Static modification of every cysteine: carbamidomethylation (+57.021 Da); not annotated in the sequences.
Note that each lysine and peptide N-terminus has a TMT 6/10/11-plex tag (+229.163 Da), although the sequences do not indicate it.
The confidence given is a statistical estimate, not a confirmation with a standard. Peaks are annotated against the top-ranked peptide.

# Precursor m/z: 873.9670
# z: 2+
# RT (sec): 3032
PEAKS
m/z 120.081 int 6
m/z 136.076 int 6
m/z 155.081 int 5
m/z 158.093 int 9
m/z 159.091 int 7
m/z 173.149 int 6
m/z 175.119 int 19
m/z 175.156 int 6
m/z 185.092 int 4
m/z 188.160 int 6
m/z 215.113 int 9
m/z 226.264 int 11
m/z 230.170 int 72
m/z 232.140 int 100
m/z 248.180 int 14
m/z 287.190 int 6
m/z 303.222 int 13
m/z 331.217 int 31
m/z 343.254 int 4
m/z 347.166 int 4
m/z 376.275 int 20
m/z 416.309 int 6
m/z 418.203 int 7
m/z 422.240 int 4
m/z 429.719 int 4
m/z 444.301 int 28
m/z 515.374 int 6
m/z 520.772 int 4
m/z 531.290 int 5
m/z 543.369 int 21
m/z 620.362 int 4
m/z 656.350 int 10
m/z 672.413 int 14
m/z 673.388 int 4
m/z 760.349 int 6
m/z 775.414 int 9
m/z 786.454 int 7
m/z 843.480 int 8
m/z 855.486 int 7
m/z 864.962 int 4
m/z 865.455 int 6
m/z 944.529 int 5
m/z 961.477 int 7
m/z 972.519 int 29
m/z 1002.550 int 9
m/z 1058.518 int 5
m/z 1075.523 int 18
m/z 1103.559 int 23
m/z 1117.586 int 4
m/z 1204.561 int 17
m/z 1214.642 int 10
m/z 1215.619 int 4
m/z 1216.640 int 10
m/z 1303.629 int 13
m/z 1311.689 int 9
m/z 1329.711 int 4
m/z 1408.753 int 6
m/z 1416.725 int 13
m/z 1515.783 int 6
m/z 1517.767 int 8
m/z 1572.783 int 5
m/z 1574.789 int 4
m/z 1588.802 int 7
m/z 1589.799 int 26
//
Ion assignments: 175.12 (y1); 232.14 (y2); 347.17 (y3); 418.20 (y4); 531.29 (y5); 775.41 (y7); 961.48 (y9); 1075.52 (y10); 1204.56 (y11); 1303.63 (y12); 1416.73 (y13); 331.22 (b1); 444.30 (b2); 543.37 (b3); 672.41 (b4); 786.45 (b5); 843.48 (b6); 972.52 (b7); 1103.56 (b8); 1216.64 (b9); 1515.78 (b12); 158.09 (y1-NH3); 215.11 (y2-NH3); 303.22 (a1); 416.31 (a2); 515.37 (a3); 944.53 (a7); 864.96 (precursor-H2O++); 865.46 (precursor-NH3++); 230.17 (tag ion)
Match: TLVENGEMILADGR
Probability: 0.99
Modified residues: only the fixed ones
Molecular formula: C71[13C]4H128N19[15N]O25S
Mass error: +0.6 ppm
Share of listed intensity explained: 68%
Bond coverage: 13 of 13
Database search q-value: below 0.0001
From protein: von Willebrand factor A domain-containing protein 8 (VWA8, A3KMH1)
Residues: 862-875
Protein's organism: Homo sapiens
Stretches of unproven order: none

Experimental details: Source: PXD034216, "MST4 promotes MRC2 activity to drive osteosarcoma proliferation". Species: Homo sapiens. The sample: strain: SaOS-2; material: osteosarcoma cells; tmt mix: MST4 overexpression and empty vector control, three replicates each. Digestion was done with trypsin. MS/MS on Orbitrap Fusion, fragmentation by HCD.